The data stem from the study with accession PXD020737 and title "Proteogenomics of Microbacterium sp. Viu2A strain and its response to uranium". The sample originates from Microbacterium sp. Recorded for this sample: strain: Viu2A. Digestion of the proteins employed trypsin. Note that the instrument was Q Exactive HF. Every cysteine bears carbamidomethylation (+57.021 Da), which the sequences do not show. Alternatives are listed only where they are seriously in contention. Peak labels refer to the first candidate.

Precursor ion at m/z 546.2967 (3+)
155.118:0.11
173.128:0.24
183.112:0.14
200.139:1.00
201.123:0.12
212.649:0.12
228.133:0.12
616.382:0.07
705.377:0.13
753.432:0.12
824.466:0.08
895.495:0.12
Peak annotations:
ion	m/z
y5	616.382
y6 +H	753.432
y7 +A	824.466
y8 +A	895.495
y13++	705.377
b2 +NL	228.133
a2	200.139
LS-CO internal	173.128
LS-H2O internal	183.112
LS internal	201.123
Top hit: NLSIADQAAHVDRVK
Posterior probability: 90%
Chemical formula: C69H117N23O23 | Precursor mass error: -0.6 ppm | Bonds covered: 5 of 14 | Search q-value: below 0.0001 | From protein: IMP dehydrogenase (guaB, A0ACD4B9H0) | Neutral mass: 1635.868 Da | Residues the ladder does not order: N1-L2, S3-Q7, V11-K15